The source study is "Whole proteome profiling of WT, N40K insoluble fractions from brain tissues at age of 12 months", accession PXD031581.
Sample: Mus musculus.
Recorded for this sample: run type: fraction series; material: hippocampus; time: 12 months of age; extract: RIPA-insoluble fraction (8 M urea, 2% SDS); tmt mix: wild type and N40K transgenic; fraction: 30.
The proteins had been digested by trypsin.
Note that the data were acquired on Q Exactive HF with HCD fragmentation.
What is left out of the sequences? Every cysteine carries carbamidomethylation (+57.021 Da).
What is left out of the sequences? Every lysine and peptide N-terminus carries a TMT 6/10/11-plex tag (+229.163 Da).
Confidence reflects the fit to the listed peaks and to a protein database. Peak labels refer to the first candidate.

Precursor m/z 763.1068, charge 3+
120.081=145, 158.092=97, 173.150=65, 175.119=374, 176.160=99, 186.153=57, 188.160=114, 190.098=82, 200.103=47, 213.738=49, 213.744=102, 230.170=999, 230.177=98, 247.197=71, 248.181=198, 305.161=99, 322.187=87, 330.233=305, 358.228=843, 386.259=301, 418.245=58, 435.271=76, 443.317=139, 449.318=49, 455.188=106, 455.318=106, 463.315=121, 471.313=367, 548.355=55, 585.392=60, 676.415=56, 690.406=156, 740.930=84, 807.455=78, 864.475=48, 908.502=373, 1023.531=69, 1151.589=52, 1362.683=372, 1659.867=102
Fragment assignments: 175.12 = y(1)+ +R, 322.19 = y(2)+ +F, 435.27 = y(3)+ +L, 548.36 = y(4)+ +I, 676.42 = y(5)+ +Q, 807.46 = y(6)+ +M, 908.50 = y(7)+ +T, 1023.53 = y(8)+ +D, 1151.59 = y(9)+ +Q, 1362.68 = y(11)+ +PN, 358.23 = b(1)+ +Q, 471.31 = b(2)+ +L, 463.32 = b(4)++ +PK, 690.41 = b(8)++, 740.93 = b(9)++ +T, 158.09 = y(1)-NH3+, 305.16 = y(2)-NH3+, 418.25 = y(3)-NH3+, 330.23 = a(1)+, 443.32 = a(2)+, 455.19 = internal PNQD, 455.32 = internal PK, 120.08 = imm. F, 230.17 = intact tag
Plausible peptides:
1) QLPKPNQDTMQILFR | high, 99%
Molecular formula: C97[13C]8H173N25[15N]2O27S | Source protein: Rho GTPase-activating protein 12 (Arhgap12, Q8C0D4) | Species: Mus musculus